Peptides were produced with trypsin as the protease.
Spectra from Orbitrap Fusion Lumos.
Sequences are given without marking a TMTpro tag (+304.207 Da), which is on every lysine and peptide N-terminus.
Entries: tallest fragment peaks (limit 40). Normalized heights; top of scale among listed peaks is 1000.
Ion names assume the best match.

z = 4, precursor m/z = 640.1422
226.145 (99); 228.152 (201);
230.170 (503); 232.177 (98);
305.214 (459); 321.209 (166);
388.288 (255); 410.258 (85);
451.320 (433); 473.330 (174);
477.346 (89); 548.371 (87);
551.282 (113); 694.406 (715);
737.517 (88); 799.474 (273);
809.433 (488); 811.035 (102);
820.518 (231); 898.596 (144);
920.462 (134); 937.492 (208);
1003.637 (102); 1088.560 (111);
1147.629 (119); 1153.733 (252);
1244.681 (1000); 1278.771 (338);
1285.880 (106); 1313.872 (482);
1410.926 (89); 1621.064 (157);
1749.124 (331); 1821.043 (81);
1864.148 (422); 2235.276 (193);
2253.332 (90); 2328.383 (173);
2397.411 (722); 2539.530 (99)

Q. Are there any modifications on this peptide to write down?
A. Yes. The peptide carries the following: deamidation on N9.

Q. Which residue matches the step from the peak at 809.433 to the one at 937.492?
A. That is a gap of 128.059, so it matches glutamine (Q) (residue mass 128.059).

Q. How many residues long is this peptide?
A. Residues: 12.

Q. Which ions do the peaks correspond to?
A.
mz,ion
1244.681,y8
694.406,y3
809.433,y4
1313.872,b4
305.214,whole tag
451.320,y1
1864.148,b9
1749.124,b8
937.492,y5
1621.064,b7
920.462,y5-NH3
1147.629,y7
551.282,internal PPLQN(deam)
1285.880,a4
811.035,b7++
1410.926,b5
737.517,b1
1821.043,y11

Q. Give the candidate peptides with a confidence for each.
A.
1. KSGKPPLQN(deam)NEK - 0.99

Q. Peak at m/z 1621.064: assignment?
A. m/z 1621.064 is b7: the first 7 residues (KSGKPPL), charge 1+.

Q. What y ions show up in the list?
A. y1, y3, y4, y5, y7, y8 and y11.

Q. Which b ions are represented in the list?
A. b1, b4, b5, b7, b8 and b9.

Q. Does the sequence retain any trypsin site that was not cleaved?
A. Cleavage was missed after K1, for a total of 1.